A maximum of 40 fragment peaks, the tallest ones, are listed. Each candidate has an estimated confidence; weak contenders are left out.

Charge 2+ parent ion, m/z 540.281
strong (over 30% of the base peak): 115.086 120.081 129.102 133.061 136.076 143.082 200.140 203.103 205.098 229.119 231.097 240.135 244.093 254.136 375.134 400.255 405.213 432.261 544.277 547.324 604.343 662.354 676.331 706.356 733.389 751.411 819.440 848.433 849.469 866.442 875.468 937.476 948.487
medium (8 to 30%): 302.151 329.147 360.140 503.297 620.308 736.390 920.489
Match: AAADFTAKVW
Confidence in the match: 99%
Next best: nothing close
PTMs: none | Calculated mass: 1078.5447 Da | Bond coverage: 7 of 9 | Protein match: Serine-threonine kinase receptor-associated protein (STRAP, Q9Y3F4) | Species: Homo sapiens | Measured neutral mass: 1078.547 Da
Annotated peaks: {"a2": 115.086, "F immonium": 120.081, "b2": 143.082, "y1": 205.098, "b4": 329.147, "TAKV internal": 400.255, "y3": 432.261, "y4": 503.297, "y5": 604.343, "y6": 751.411, "y7-18": 848.433, "y7": 866.442, "b9": 875.468, "y8": 937.476}
Probable second peptide in the scan: KEFPGFLEN (2+, m/z 540.77): y1 133.061, b3 405.213, y6 676.331, b6 706.356, b7 819.440, b8 948.487

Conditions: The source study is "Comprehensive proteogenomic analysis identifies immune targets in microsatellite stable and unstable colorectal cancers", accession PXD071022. Material from Homo sapiens was analysed. Conditions of this sample: material: primary tumor tissue (large intestine); clinical group: colorectal adenocarcinoma; extract: HLA class I peptides (W6/32 immunoprecipitation). Protease: none. MS instrument: Orbitrap Ascend.